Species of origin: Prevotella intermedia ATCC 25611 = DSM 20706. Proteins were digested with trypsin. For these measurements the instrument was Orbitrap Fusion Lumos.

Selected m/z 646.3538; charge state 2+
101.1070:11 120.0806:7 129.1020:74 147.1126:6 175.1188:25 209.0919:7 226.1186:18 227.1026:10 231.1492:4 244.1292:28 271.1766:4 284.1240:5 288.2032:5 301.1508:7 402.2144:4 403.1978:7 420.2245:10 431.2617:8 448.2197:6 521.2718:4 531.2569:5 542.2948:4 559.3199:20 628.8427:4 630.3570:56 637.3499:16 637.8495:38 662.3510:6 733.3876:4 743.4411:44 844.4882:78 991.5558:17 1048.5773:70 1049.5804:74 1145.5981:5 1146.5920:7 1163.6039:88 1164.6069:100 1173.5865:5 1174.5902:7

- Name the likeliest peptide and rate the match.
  {"KDGFTLAQE[Methyl]IR": "highly likely, 90%"}

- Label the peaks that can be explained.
  101.1070 is a1 | 120.0806 is imm F | 175.1188 is y1 | 226.1186 is b2-H2O | 227.1026 is b2-NH3 | 244.1292 is b2 | 271.1766 is y2-NH3 | 284.1240 is b3-NH3 | 288.2032 is y2 | 301.1508 is b3 | 420.2245 is a4 | 431.2617 is y3 | 448.2197 is b4 | 531.2569 is b5-H2O | 542.2948 is y4-NH3 | 559.3199 is y4 | 630.3570 is y5 | 637.3499 is parent-H2O++ | 662.3510 is b6 | 733.3876 is b7 | 743.4411 is y6 | 844.4882 is y7 | 991.5558 is y8 | 1048.5773 is y9 | 1049.5804 is y9 M+1 | 1145.5981 is y10-H2O | 1163.6039 is y10 | 1164.6069 is y10 M+1

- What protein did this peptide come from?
  DNA-binding response regulator (CLI71_02130, A0A0H5B153), residues 61 to 71; it is shared, with other genes numbering 1.

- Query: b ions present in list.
  b2, b3, b4, b6 and b7.